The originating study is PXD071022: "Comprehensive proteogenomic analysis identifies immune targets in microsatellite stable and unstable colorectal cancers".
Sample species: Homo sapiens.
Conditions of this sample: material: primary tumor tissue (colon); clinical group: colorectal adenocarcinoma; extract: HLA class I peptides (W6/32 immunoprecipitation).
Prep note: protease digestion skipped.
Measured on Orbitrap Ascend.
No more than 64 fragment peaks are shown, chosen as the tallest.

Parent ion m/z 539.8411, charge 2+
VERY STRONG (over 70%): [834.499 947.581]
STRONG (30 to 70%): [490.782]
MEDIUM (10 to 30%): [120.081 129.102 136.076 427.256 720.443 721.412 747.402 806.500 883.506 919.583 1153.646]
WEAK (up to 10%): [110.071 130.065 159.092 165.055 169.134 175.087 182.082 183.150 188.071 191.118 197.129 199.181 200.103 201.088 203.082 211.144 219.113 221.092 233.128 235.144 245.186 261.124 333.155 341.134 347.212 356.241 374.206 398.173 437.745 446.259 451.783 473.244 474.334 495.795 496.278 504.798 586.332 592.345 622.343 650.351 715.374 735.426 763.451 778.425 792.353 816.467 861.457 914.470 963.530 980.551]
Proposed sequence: KARHEVLLI - very likely, 95%
Mods: none | Formula: C49H87N15O12 | Calculated mass: 1077.6659 Da | Explained intensity: 46% | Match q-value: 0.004 | Protein: Vigilin (HDLBP, Q00341) | Stretches of unproven order: K1-R3, H4-E5
Peak annotations: 110.071 (imm(H)), 245.186 (y2), 356.241 (b3), 622.343 (b5), 721.412 (b6), 806.500 (a7), 834.499 (b7), 919.583 (a8), 947.581 (b8)
Further peaks fit a co-eluting peptide: VPYKFKVQA, charge 2, m/z 540.32; its peaks: 197.129 (b2), 592.345 (y5), 720.443 (y6), 763.451 (b6), 883.506 (y7)